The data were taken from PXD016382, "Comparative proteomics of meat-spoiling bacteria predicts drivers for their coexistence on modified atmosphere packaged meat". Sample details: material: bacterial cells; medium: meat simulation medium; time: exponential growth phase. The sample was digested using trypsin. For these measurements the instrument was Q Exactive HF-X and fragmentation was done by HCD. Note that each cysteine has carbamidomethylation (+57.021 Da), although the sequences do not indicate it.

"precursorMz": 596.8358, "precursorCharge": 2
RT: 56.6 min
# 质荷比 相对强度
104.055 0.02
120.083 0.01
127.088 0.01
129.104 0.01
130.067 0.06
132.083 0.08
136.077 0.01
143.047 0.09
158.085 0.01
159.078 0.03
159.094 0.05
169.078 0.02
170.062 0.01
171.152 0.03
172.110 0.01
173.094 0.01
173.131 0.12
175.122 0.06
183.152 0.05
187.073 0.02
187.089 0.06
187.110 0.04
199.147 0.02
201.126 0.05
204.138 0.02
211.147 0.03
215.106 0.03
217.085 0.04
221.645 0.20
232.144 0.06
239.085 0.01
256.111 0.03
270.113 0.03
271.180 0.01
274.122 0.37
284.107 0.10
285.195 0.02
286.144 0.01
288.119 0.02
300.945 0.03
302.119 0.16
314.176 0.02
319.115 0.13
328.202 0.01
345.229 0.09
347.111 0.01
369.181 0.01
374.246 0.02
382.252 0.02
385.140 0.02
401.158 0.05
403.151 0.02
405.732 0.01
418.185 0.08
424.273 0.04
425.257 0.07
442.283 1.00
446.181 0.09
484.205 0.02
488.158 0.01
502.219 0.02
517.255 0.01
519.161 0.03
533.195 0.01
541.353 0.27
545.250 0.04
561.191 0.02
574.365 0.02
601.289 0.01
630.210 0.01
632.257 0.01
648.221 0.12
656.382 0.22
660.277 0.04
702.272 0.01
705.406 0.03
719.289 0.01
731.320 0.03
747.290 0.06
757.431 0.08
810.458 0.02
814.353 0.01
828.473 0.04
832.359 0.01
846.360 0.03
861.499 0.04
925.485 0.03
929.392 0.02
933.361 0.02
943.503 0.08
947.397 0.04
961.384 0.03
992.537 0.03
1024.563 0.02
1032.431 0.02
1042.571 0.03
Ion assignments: 204.14 is y2, 374.25 is y4, 574.37 is y6, 705.41 is y7, 861.50 is y9, 992.54 is y10, 201.13 is b2, 129.10 is y1-H2O, 187.11 is y2-NH3, 601.29 is b6-H2O, 173.13 is a2, 104.06 is imm. M
Candidate peptides:
1) SIMGVMSLGIGK	90%
Modified residues: none; Formula: C51H93N13O15S2; Calculated mass: 1191.6356 Da; Matched intensity: 8%; Cleavages seen: 6 of 11; Protein: Phosphocarrier protein HPr (ptsH, A0A1D2KKG1); Protein positions: 46-57; Observed mass: 1191.657 Da